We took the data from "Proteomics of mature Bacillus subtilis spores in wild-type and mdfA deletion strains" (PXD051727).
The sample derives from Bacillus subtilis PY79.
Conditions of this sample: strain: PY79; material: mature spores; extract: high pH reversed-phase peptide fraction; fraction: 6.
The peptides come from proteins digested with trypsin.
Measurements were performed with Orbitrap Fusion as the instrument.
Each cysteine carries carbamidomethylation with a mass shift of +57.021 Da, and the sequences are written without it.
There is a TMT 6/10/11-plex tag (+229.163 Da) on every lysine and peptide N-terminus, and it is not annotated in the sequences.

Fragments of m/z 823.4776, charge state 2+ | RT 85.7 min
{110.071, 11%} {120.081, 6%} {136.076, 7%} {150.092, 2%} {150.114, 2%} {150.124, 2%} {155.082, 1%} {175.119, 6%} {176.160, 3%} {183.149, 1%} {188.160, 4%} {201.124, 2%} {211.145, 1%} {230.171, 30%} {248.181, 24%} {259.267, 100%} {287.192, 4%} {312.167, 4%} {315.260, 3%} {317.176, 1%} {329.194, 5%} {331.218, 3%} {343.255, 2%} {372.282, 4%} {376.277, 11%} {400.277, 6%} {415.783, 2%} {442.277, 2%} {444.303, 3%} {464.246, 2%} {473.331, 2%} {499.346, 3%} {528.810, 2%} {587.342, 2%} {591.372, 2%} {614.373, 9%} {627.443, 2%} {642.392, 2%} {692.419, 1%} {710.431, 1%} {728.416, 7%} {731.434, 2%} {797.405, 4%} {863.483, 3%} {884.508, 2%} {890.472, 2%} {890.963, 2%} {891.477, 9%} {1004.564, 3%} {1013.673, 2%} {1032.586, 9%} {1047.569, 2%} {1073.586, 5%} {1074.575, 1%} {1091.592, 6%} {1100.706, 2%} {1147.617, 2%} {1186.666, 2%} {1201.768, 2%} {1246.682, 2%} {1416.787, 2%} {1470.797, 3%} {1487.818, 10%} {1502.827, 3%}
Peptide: GLVDNYLSIIPGR 0.99
Modifications: only the fixed ones
Formula: C72[13C]4H125N18[15N]O21
Calculated mass: 1644.9402 Da
Mass error: +0.3 ppm
Share of listed intensity explained: 36%
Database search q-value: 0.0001
Source protein: Teichoic acid glycerol-phosphate primase (tagB, P27621)
Protein positions: 320-332
Organism: Bacillus subtilis
Measured neutral mass: 1644.941 Da
Residues the ladder does not order: P11-G12
Annotated peaks:
136.076: imm. Y
175.119: y1
230.171: whole tag
287.192: b1
312.167: y3-NH3
329.194: y3
372.282: a2
400.277: b2
442.277: y4
499.346: b3
614.373: b4
642.392: y6
728.416: b5
863.483: a6
891.477: b6
1004.564: b7
1032.586: y9
1073.586: b8-H2O
1074.575: b8-NH3
1091.592: b8
1147.617: y10
1186.666: b9-H2O
1246.682: y11